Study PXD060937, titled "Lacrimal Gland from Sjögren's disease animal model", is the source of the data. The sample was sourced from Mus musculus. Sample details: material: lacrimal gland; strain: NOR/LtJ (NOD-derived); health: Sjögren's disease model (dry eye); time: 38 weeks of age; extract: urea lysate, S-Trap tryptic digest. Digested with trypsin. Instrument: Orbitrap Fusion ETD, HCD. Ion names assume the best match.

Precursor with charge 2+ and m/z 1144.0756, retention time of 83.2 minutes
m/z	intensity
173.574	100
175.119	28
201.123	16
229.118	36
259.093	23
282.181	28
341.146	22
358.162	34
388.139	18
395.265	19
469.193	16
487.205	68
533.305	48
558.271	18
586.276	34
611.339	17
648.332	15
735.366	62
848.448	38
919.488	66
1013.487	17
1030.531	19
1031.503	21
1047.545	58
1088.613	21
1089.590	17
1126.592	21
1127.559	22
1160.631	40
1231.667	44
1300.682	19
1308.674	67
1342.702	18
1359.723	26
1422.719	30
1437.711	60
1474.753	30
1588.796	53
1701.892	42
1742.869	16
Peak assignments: 175.12 [y1 +R], 533.31 [y5], 648.33 [y6 +D], 735.37 [y7 +S], 848.45 [y8 +L], 919.49 [y9 +A], 1047.55 [y10 +Q], 1160.63 [y11 +L], 1231.67 [y12 +A], 1359.72 [y13 +Q], 1474.75 [y14 +D], 1588.80 [y15 +N], 1701.89 [y16 +I], 229.12 [b2 +VE], 358.16 [b3 +E], 487.21 [b4 +E], 586.28 [b5 +V], 1342.70 [y13-NH3], 469.19 [b4-H2O], 201.12 [a2], 259.09 [internal EE], 388.14 [internal EEE]
Possible peptides:
1. VEEEVINDQALQALSDSLGTR, probability 0.99
Mods: none
Precursor error: +1.2 ppm
Intensity explained: 60%
Cleavages seen: 16 of 20
Protein: Calpastatin (Cast, P51125)
Protein positions: 361-381
Taxon: Mus musculus